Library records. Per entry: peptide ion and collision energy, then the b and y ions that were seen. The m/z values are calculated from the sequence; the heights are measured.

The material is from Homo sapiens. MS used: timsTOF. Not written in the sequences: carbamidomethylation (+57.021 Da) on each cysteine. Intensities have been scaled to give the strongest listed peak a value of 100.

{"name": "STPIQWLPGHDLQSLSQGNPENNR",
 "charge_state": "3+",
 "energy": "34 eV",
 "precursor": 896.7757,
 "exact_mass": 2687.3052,
 "peaks": [
  {"mz": 399.224, "intensity": 29, "annotation": "b4"},
  {"mz": 403.205, "intensity": 19, "annotation": "y3"},
  {"mz": 508.231, "intensity": 56, "annotation": "y9++"},
  {"mz": 527.282, "intensity": 22, "annotation": "b5"},
  {"mz": 629.300, "intensity": 100, "annotation": "y5"},
  {"mz": 672.319, "intensity": 35, "annotation": "y12++"},
  {"mz": 713.362, "intensity": 14, "annotation": "b6"},
  {"mz": 737.378, "intensity": 31, "annotation": "b13++"},
  {"mz": 743.343, "intensity": 20, "annotation": "y6"},
  {"mz": 800.365, "intensity": 58, "annotation": "y7"},
  {"mz": 826.446, "intensity": 51, "annotation": "b7"},
  {"mz": 837.436, "intensity": 20, "annotation": "b15++"},
  {"mz": 880.952, "intensity": 49, "annotation": "b16++"},
  {"mz": 928.423, "intensity": 33, "annotation": "y8"},
  {"mz": 931.941, "intensity": 58, "annotation": "y17++"},
  {"mz": 973.492, "intensity": 50, "annotation": "b18++"},
  {"mz": 1015.455, "intensity": 43, "annotation": "y9"},
  {"mz": 1030.513, "intensity": 21, "annotation": "b19++"},
  {"mz": 1081.522, "intensity": 24, "annotation": "y19++"},
  {"mz": 1117.579, "intensity": 14, "annotation": "b10"},
  {"mz": 1128.539, "intensity": 16, "annotation": "y10"},
  {"mz": 1145.552, "intensity": 23, "annotation": "y20++"},
  {"mz": 1202.094, "intensity": 40, "annotation": "y21++"},
  {"mz": 1215.571, "intensity": 18, "annotation": "y11"},
  {"mz": 1250.620, "intensity": 15, "annotation": "y22++"},
  {"mz": 1257.604, "intensity": 27, "annotation": "b23++"}
]}

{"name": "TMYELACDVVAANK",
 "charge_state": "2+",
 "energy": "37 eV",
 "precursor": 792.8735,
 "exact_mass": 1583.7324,
 "peaks": [
  {"mz": 233.095, "intensity": 72, "annotation": "b2"},
  {"mz": 261.156, "intensity": 59, "annotation": "y2"},
  {"mz": 332.193, "intensity": 76, "annotation": "y3"},
  {"mz": 396.159, "intensity": 44, "annotation": "b3"},
  {"mz": 403.230, "intensity": 46, "annotation": "y4"},
  {"mz": 502.298, "intensity": 62, "annotation": "y5"},
  {"mz": 525.201, "intensity": 68, "annotation": "b4"},
  {"mz": 601.367, "intensity": 54, "annotation": "y6"},
  {"mz": 638.285, "intensity": 38, "annotation": "b5"},
  {"mz": 709.323, "intensity": 100, "annotation": "b6"},
  {"mz": 716.394, "intensity": 29, "annotation": "y7"},
  {"mz": 876.424, "intensity": 50, "annotation": "y8"},
  {"mz": 947.461, "intensity": 17, "annotation": "y9"},
  {"mz": 984.380, "intensity": 44, "annotation": "b8"},
  {"mz": 1060.546, "intensity": 48, "annotation": "y10"},
  {"mz": 1083.448, "intensity": 44, "annotation": "b9"},
  {"mz": 1182.517, "intensity": 26, "annotation": "b10"},
  {"mz": 1189.588, "intensity": 30, "annotation": "y11"},
  {"mz": 1253.554, "intensity": 38, "annotation": "b11"},
  {"mz": 1352.651, "intensity": 35, "annotation": "y12"}
]}

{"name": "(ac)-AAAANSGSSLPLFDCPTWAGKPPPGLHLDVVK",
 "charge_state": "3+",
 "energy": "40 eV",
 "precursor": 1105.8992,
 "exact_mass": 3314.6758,
 "peaks": [
  {"mz": 256.129, "intensity": 51, "annotation": "b3"},
  {"mz": 327.166, "intensity": 82, "annotation": "b4"},
  {"mz": 441.209, "intensity": 66, "annotation": "b5"},
  {"mz": 528.241, "intensity": 67, "annotation": "b6"},
  {"mz": 585.263, "intensity": 36, "annotation": "b7"},
  {"mz": 586.345, "intensity": 100, "annotation": "y11++"},
  {"mz": 672.295, "intensity": 29, "annotation": "b8"},
  {"mz": 678.904, "intensity": 56, "annotation": "y13++"},
  {"mz": 759.327, "intensity": 50, "annotation": "b9"},
  {"mz": 872.411, "intensity": 34, "annotation": "b10"},
  {"mz": 906.512, "intensity": 55, "annotation": "y17++"},
  {"mz": 977.578, "intensity": 48, "annotation": "y9"},
  {"mz": 986.527, "intensity": 47, "annotation": "y18++"},
  {"mz": 1044.041, "intensity": 30, "annotation": "y19++"},
  {"mz": 1074.631, "intensity": 31, "annotation": "y10"},
  {"mz": 1117.575, "intensity": 33, "annotation": "y20++"},
  {"mz": 1171.683, "intensity": 57, "annotation": "y11"},
  {"mz": 1222.643, "intensity": 45, "annotation": "y22++"},
  {"mz": 1229.616, "intensity": 42, "annotation": "b13"},
  {"mz": 1279.185, "intensity": 56, "annotation": "y23++"},
  {"mz": 1322.701, "intensity": 42, "annotation": "y24++"},
  {"mz": 1366.217, "intensity": 40, "annotation": "y25++"},
  {"mz": 1372.168, "intensity": 49, "annotation": "b27++"},
  {"mz": 1394.728, "intensity": 26, "annotation": "y26++"},
  {"mz": 1438.244, "intensity": 88, "annotation": "y27++"},
  {"mz": 1495.266, "intensity": 31, "annotation": "y28++"}
]}

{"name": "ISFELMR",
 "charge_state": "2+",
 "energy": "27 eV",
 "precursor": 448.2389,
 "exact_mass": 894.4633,
 "peaks": [
  {"mz": 306.159, "intensity": 21, "annotation": "y2"},
  {"mz": 419.243, "intensity": 55, "annotation": "y3"},
  {"mz": 477.234, "intensity": 20, "annotation": "b4"},
  {"mz": 548.286, "intensity": 51, "annotation": "y4"},
  {"mz": 695.354, "intensity": 100, "annotation": "y5"},
  {"mz": 782.387, "intensity": 71, "annotation": "y6"}
]}

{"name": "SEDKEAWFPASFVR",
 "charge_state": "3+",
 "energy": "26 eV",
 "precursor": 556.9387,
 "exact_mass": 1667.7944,
 "peaks": [
  {"mz": 338.692, "intensity": 76, "annotation": "y6++"},
  {"mz": 412.227, "intensity": 64, "annotation": "y7++"},
  {"mz": 421.256, "intensity": 45, "annotation": "y3"},
  {"mz": 423.685, "intensity": 61, "annotation": "b7++"},
  {"mz": 460.204, "intensity": 65, "annotation": "b4"},
  {"mz": 497.219, "intensity": 42, "annotation": "b8++"},
  {"mz": 508.288, "intensity": 51, "annotation": "y4"},
  {"mz": 579.325, "intensity": 41, "annotation": "y5"},
  {"mz": 581.264, "intensity": 70, "annotation": "b10++"},
  {"mz": 589.246, "intensity": 43, "annotation": "b5"},
  {"mz": 660.284, "intensity": 52, "annotation": "b6"},
  {"mz": 676.378, "intensity": 100, "annotation": "y6"},
  {"mz": 823.446, "intensity": 29, "annotation": "y7"},
  {"mz": 846.363, "intensity": 58, "annotation": "b7"},
  {"mz": 993.431, "intensity": 61, "annotation": "b8"}
]}

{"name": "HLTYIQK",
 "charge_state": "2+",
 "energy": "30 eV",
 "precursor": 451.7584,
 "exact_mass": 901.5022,
 "peaks": [
  {"mz": 251.150, "intensity": 33, "annotation": "b2"},
  {"mz": 275.171, "intensity": 15, "annotation": "y2"},
  {"mz": 352.198, "intensity": 13, "annotation": "b3"},
  {"mz": 388.255, "intensity": 27, "annotation": "y3"},
  {"mz": 515.261, "intensity": 100, "annotation": "b4"},
  {"mz": 551.319, "intensity": 19, "annotation": "y4"},
  {"mz": 628.345, "intensity": 40, "annotation": "b5"},
  {"mz": 652.366, "intensity": 61, "annotation": "y5"},
  {"mz": 756.404, "intensity": 18, "annotation": "b6"},
  {"mz": 765.451, "intensity": 9, "annotation": "y6"}
]}

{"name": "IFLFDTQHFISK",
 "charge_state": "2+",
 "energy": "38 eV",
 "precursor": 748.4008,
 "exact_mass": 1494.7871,
 "peaks": [
  {"mz": 234.145, "intensity": 96, "annotation": "y2"},
  {"mz": 261.160, "intensity": 88, "annotation": "b2"},
  {"mz": 347.229, "intensity": 37, "annotation": "y3"},
  {"mz": 374.244, "intensity": 72, "annotation": "b3"},
  {"mz": 494.297, "intensity": 71, "annotation": "y4"},
  {"mz": 521.312, "intensity": 44, "annotation": "b4"},
  {"mz": 631.356, "intensity": 97, "annotation": "y5"},
  {"mz": 636.339, "intensity": 79, "annotation": "b5"},
  {"mz": 759.415, "intensity": 59, "annotation": "y6"},
  {"mz": 860.462, "intensity": 100, "annotation": "y7"},
  {"mz": 865.445, "intensity": 46, "annotation": "b7"},
  {"mz": 975.489, "intensity": 60, "annotation": "y8"},
  {"mz": 1002.504, "intensity": 32, "annotation": "b8"},
  {"mz": 1122.558, "intensity": 41, "annotation": "y9"},
  {"mz": 1149.573, "intensity": 34, "annotation": "b9"},
  {"mz": 1235.642, "intensity": 52, "annotation": "y10"},
  {"mz": 1262.657, "intensity": 36, "annotation": "b10"},
  {"mz": 1349.689, "intensity": 29, "annotation": "b11"},
  {"mz": 1382.710, "intensity": 57, "annotation": "y11"}
]}

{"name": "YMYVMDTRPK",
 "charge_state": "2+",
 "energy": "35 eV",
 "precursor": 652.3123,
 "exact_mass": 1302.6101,
 "peaks": [
  {"mz": 295.111, "intensity": 46, "annotation": "b2"},
  {"mz": 458.174, "intensity": 34, "annotation": "b3"},
  {"mz": 501.314, "intensity": 46, "annotation": "y4"},
  {"mz": 557.243, "intensity": 40, "annotation": "b4"},
  {"mz": 616.341, "intensity": 96, "annotation": "y5"},
  {"mz": 747.382, "intensity": 62, "annotation": "y6"},
  {"mz": 846.450, "intensity": 100, "annotation": "y7"},
  {"mz": 1009.514, "intensity": 100, "annotation": "y8"}
]}

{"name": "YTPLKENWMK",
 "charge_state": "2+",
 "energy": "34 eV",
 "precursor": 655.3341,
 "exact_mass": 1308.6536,
 "peaks": [
  {"mz": 265.118, "intensity": 100, "annotation": "b2"},
  {"mz": 464.233, "intensity": 98, "annotation": "y3"},
  {"mz": 475.255, "intensity": 93, "annotation": "b4"},
  {"mz": 578.276, "intensity": 79, "annotation": "y4"},
  {"mz": 707.318, "intensity": 64, "annotation": "y5"},
  {"mz": 835.413, "intensity": 51, "annotation": "y6"},
  {"mz": 948.497, "intensity": 34, "annotation": "y7"},
  {"mz": 1045.550, "intensity": 43, "annotation": "y8"}
]}